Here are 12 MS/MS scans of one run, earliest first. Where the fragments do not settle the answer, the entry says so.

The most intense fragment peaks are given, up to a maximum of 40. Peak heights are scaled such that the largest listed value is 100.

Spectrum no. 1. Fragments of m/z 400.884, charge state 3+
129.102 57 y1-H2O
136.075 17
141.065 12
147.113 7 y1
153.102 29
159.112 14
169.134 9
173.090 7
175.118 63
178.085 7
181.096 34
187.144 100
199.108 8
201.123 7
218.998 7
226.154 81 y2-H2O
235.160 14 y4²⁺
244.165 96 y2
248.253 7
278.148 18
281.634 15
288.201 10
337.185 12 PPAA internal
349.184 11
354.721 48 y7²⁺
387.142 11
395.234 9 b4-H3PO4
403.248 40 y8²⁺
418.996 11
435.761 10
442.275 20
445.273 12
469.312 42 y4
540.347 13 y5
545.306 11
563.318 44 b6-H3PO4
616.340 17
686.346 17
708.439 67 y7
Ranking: {"T[Phospho]ITPPAAPKPK": 0.60, "TIT[Phospho]PPAAPKPK": 0.40}
The doubt is over which residue is modified.

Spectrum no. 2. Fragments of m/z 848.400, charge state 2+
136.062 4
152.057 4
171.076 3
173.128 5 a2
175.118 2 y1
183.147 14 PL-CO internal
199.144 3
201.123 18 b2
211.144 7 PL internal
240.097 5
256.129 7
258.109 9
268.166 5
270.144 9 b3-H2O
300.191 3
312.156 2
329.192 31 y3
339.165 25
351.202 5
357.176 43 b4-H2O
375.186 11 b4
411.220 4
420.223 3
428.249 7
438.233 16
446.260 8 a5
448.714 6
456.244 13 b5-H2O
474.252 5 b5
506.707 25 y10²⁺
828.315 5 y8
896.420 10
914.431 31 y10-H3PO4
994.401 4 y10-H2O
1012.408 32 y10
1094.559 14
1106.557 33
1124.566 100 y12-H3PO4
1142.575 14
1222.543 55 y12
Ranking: {"VTSSVPLPSGSTSS[Phospho]PGR": 0.65, "VTSSVPLPSGSTS[Phospho]SPGR": 0.10, "VTSSVPLPSGS[Phospho]TSSPGR": 0.05, "VTSSVPLPSGST[Phospho]SSPGR": 0.05}
The doubt is over which residue is modified.

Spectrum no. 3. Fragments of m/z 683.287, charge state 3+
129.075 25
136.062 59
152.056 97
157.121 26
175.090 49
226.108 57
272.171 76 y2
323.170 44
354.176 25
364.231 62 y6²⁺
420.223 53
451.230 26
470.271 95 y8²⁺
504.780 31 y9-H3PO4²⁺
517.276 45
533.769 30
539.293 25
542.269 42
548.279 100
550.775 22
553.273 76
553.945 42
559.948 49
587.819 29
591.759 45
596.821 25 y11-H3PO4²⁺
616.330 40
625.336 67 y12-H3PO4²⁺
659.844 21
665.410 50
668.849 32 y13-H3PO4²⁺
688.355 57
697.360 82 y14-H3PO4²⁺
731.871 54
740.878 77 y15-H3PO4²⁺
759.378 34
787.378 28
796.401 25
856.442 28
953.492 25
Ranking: {"S[Phospho]SSQSGSGPSS[Phospho]PDSVLRPR": 0.50, "SS[Phospho]SQSGSGPSS[Phospho]PDSVLRPR": 0.25, "SSS[Phospho]QSGSGPSS[Phospho]PDSVLRPR": 0.20}
The doubt is over which residue is modified.

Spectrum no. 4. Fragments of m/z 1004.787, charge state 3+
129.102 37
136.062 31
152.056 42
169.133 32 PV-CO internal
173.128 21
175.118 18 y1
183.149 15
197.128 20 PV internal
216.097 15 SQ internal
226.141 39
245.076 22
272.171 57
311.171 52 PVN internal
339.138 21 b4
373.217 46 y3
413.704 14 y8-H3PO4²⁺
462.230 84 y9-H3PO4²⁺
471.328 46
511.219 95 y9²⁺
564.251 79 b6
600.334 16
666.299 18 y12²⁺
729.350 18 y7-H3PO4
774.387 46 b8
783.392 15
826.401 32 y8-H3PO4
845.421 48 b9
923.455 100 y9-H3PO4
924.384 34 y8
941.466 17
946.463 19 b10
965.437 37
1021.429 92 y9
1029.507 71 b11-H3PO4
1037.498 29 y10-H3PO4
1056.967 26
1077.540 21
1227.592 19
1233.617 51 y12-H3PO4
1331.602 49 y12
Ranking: {"HGGSPQPLATT[Phospho]PLSQEPVNPPSEAS[Phospho]PTR": 0.60, "HGGSPQPLATTPLS[Phospho]QEPVNPPSEAS[Phospho]PTR": 0.15, "HGGSPQPLATT[Phospho]PLSQEPVNPPS[Phospho]EASPTR": 0.10, "anything else": 0.15}
The doubt is over which residue is modified.

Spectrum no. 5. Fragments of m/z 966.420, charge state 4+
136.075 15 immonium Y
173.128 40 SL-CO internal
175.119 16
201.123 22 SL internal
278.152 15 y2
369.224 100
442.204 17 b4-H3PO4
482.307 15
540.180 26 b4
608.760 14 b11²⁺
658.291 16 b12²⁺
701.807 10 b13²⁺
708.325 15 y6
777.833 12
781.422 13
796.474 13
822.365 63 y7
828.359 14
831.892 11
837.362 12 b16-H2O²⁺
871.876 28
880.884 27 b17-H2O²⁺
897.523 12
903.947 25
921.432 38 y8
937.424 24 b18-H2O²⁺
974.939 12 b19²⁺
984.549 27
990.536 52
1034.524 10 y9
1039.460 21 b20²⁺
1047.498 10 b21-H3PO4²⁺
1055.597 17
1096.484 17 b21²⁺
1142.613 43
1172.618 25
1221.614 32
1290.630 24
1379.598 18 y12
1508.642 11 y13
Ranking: {"RTS[Phospho]DPSAAVNHVSSTTSLGENYEDDDLVNSDEVMK": 0.55, "RT[Phospho]SDPSAAVNHVSSTTSLGENYEDDDLVNSDEVMK": 0.35}
The doubt is over which residue is modified.

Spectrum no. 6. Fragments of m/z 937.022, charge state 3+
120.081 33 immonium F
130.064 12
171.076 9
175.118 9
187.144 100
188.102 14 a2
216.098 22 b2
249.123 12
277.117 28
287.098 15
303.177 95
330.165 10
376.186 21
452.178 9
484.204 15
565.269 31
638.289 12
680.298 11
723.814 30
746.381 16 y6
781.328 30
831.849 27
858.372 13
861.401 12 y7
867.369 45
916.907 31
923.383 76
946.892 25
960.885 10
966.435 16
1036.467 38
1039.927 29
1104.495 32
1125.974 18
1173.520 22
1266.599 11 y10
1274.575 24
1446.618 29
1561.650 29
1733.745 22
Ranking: {"NTFT[Phospho]AWSDEES[Phospho]DYEIDDRDVNK": 0.20, "NTFT[Phospho]AWS[Phospho]DEESDYEIDDRDVNK": 0.20, "NTFTAWS[Phospho]DEES[Phospho]DYEIDDRDVNK": 0.15, "anything else": 0.45}
The doubt is over which residue is modified.

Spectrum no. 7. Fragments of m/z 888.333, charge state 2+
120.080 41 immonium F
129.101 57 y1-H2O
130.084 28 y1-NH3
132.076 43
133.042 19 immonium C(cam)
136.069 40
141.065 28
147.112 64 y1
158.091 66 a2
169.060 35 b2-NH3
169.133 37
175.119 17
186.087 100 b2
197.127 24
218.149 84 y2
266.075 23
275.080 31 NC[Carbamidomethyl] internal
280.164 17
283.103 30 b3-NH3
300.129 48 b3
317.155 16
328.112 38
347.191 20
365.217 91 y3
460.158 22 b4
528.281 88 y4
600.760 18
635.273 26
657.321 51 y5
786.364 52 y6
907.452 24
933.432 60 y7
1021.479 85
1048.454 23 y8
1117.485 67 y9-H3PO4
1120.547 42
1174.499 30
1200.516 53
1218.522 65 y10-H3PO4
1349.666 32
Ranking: {"NANC[Carbamidomethyl]TS[Phospho]DFEEYFAK": 0.95}
Theoretical neutral mass: 1774.6546 Da
Explained intensity: 65%
Order not fixed by the main ion series: N1-A2, T5-S6

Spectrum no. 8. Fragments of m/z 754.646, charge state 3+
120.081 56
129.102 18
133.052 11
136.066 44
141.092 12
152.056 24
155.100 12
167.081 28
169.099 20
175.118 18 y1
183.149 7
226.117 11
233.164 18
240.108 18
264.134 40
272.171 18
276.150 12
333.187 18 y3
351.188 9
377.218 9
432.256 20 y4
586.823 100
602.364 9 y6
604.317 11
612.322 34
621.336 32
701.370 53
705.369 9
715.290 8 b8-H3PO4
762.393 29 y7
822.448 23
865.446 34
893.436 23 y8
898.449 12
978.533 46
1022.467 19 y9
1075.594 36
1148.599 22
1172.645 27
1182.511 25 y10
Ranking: {"S[Phospho]LDGSGSEPAVC[Carbamidomethyl]EMC[Carbamidomethyl]GIVGTR": 0.50, "SLDGSGS[Phospho]EPAVC[Carbamidomethyl]EMC[Carbamidomethyl]GIVGTR": 0.20, "SLDGS[Phospho]GSEPAVC[Carbamidomethyl]EMC[Carbamidomethyl]GIVGTR": 0.15}
The doubt is over which residue is modified.

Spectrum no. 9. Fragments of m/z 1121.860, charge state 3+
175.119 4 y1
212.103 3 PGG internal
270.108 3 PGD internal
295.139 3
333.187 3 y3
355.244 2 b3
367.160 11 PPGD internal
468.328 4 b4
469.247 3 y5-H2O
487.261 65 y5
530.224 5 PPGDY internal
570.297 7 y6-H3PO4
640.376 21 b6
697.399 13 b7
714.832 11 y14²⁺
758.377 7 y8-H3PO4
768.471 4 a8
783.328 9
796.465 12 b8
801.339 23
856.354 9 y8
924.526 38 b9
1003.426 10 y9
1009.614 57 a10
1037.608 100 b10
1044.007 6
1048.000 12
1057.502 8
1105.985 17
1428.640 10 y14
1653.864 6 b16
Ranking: {"RVVLGDGVQLPPGDYSTT[Phospho]PGGTLFSTT[Phospho]PGGTR": 0.40, "RVVLGDGVQLPPGDY[Phospho]STTPGGTLFSTT[Phospho]PGGTR": 0.20, "RVVLGDGVQLPPGDYS[Phospho]TTPGGTLFSTT[Phospho]PGGTR": 0.15, "RVVLGDGVQLPPGDYST[Phospho]TPGGTLFSTT[Phospho]PGGTR": 0.05, "anything else": 0.20}
The doubt is over which residue is modified.

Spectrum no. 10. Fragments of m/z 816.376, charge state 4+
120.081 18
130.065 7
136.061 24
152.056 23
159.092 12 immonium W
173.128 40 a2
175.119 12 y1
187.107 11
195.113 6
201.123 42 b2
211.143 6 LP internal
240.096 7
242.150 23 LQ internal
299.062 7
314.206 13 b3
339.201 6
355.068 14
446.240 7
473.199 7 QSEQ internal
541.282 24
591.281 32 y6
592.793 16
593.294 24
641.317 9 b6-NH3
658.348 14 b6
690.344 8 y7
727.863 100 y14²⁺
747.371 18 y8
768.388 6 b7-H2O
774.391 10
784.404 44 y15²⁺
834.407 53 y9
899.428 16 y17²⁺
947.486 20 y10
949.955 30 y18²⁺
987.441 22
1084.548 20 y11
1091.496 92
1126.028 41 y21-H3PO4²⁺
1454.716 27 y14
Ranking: {"SLLQSEQQPS[Phospho]WTDDLPLC[Carbamidomethyl]HLSGVGSASNR": 0.95}
Theoretical neutral mass: 3261.4762 Da
Explained intensity: 65%
Order not fixed by the main ion series: S1-L2, Q4-E6, Q7-W11, P16-C18, G24-N28

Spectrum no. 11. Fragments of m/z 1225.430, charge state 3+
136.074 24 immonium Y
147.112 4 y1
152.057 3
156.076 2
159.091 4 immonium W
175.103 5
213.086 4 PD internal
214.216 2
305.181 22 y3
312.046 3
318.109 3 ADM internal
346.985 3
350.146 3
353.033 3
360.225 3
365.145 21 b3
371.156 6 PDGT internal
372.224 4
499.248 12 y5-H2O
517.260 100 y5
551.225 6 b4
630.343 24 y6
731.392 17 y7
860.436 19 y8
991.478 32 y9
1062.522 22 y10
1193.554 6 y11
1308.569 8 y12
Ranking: {"NSYWQC[Carbamidomethyl]S[Phospho]EC[Carbamidomethyl]DQAGSS[Phospho]DMEADMAMETLPDGTK": 0.30, "NSYWQC[Carbamidomethyl]S[Phospho]EC[Carbamidomethyl]DQAGS[Phospho]SDMEADMAMETLPDGTK": 0.30, "NSYWQC[Carbamidomethyl]SEC[Carbamidomethyl]DQAGS[Phospho]S[Phospho]DMEADMAMETLPDGTK": 0.25}
The doubt is over which residue is modified.

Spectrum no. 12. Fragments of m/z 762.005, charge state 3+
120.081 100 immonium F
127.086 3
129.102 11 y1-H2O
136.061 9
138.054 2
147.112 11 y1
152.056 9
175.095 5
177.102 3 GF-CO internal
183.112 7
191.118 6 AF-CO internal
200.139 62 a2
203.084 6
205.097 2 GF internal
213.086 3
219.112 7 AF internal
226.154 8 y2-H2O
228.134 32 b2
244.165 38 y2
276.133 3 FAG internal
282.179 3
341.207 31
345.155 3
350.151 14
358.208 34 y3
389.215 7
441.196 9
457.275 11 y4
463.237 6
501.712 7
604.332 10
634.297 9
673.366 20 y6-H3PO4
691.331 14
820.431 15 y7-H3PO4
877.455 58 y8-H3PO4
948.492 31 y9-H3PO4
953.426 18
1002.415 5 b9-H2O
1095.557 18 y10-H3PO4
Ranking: {"NLIDSM[Oxidation]DQSAFAGFS[Phospho]FVNPK": 0.99}
Theoretical neutral mass: 2282.9919 Da
Explained intensity: 73%
Order not fixed by the main ion series: N1-L2, I3-F16

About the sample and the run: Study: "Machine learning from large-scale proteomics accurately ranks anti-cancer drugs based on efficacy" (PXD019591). The sample under study is from Homo sapiens. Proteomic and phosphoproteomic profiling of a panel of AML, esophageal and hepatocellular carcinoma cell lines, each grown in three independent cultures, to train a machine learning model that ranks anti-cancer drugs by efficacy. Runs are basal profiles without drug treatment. Proteolysis was carried out with trypsin. MS/MS acquired on Q Exactive Plus.